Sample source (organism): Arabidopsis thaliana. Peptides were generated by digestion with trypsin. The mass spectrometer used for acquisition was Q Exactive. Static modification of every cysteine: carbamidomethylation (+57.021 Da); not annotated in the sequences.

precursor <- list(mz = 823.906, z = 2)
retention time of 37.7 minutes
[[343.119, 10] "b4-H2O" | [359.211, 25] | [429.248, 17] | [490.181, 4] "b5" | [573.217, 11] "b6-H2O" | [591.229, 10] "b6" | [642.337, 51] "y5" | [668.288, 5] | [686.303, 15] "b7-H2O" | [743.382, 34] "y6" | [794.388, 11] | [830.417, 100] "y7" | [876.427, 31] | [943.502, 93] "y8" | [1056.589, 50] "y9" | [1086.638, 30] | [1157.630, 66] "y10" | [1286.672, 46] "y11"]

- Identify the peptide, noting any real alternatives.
  DSSAETLLSTPWPSR
Chance of being right: 0.99

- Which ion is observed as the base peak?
  The signal at m/z 830.417 corresponds to y7, namely the last 7 residues (STPWPSR), charge 1+.